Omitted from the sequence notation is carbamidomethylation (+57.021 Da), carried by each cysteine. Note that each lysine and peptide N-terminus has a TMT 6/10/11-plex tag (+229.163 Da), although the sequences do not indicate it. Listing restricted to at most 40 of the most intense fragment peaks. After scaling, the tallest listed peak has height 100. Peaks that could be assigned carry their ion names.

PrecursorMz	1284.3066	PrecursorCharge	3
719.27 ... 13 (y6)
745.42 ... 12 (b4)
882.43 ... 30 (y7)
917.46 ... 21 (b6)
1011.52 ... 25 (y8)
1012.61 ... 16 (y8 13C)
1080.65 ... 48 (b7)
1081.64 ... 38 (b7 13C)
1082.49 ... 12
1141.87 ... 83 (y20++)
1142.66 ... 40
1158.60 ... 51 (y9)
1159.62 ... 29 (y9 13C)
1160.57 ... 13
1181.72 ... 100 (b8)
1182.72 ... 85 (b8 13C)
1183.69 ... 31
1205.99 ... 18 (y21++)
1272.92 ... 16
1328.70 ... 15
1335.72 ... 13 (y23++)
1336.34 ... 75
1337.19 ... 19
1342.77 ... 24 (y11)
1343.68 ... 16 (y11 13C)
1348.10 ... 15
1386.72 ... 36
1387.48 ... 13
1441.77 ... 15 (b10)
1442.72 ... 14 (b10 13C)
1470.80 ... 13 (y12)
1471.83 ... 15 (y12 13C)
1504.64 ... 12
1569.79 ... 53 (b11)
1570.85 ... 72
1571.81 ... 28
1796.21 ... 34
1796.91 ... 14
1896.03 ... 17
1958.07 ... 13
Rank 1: SEWLTAYTPYQPEVSQGTLQALFEYETQVSR
Probability correct: 90%
PTMs: only the fixed ones
Molecular formula: C172[13C]4H261N40[15N]O56
Calculated mass: 3849.8940 Da
Error: +1.0 ppm
Order not shown by the fragments: S1-L4, T5-A6, P9-Y10, P12-L19, A21-L22, E26-R31

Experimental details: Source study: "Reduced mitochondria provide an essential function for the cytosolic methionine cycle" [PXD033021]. In terms of species, the sample is from Paratrimastix pyriformis. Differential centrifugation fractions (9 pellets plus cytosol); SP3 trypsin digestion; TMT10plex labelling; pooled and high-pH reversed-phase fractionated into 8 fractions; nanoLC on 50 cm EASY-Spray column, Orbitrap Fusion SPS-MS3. Experimental condition: material: cells; tmt channels: differential centrifugation subcellular fractions (LOPIT). Protease used: trypsin. MS instrument: Orbitrap Fusion | fragmentation: CID. Low-resolution MS/MS; allow 0.5 m/z on fragment masses.